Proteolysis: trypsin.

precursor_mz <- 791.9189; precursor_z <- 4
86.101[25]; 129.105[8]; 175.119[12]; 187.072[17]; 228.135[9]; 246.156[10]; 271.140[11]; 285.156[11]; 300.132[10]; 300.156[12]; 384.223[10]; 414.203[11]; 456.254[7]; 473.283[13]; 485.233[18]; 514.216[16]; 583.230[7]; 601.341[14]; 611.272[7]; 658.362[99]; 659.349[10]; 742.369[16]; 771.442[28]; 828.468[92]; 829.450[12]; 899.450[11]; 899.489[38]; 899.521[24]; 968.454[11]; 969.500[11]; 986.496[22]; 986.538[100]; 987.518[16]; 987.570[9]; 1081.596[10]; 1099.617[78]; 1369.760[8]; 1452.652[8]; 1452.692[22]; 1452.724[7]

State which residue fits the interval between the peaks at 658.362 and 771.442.
The spacing comes out at 113.080. That corresponds to leucine or isoleucine (L/I), residue mass 113.084.

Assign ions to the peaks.
y1 +R (175.119); y2 +A (246.156); y4 +NI (473.283); y5 +Q (601.341); y6 +G (658.362); y7 +L (771.442); y8 +G (828.468); y9 +A (899.521); y10 +S (986.538); y11 +L (1099.617); y14 +GNV (1369.760); b2 +DA (187.072); b3 +L (300.156); b4 +N (414.203); b5 +A (485.233); b8 +SGL (742.369); y4-NH3 (456.254); y10-NH3 (969.500); y11-H2O (1081.596); b7-H2O (611.272); b15-H2O (1452.692); int. LN (228.135); int. GNV (271.140); int. LGN (285.156); int. GQN (300.132); int. LGNV (384.223); int. PSDVD (514.216)

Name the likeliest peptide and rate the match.
DALNASGLKPSDVDSVILGNVLSAGLGQNIAR
Match probability: 99%
Other possibilities: n/a

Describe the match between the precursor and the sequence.
The computed m/z is 791.9282; the error is therefore -11.7 ppm.

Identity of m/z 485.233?
The peak at m/z 485.233 is assigned to b5, which represents the first 5 residues (DALNA), charge 1+.